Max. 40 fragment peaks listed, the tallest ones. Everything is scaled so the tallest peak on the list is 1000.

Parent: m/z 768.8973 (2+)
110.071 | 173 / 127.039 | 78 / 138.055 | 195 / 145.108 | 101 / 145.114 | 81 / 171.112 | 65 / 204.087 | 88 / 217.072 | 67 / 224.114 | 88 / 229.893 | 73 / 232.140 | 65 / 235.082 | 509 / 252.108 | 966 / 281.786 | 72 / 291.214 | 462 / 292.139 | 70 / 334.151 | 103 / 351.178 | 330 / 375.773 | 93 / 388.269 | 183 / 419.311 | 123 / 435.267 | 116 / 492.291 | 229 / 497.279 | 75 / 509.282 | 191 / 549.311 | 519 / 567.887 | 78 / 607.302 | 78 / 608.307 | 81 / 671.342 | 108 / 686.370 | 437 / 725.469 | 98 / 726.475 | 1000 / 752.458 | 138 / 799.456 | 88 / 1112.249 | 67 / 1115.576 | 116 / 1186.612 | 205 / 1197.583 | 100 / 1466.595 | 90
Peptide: NHVAGQMLHGGGSK[+144.1021]
Probability correct: 99%
Calculated monoisotopic mass: 1535.7749 Da; Error: +3.4 ppm; Matched intensity: 59%; Bond coverage: 10 of 13; Species: Mus musculus
Assigned peaks: imm(H) = 110.071; intact tag = 145.108; int. VA = 171.112; a2 = 224.114; b2-NH3 = 235.082; b2 = 252.108; y1 = 291.214; b3-NH3 = 334.151; b3 = 351.178; y3 = 435.267; y4 = 492.291; y5 = 549.311; b6 = 607.302; y6 = 686.370; y7 = 799.456; y10 = 1115.576; y11 = 1186.612

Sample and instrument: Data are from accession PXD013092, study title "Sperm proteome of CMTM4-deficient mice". Derived from Mus musculus. Conditions of this sample: material: sperm; itraq mix: Cmtm4 knockout and wild type. Digestion was done with trypsin. Note that the instrument was Q Exactive.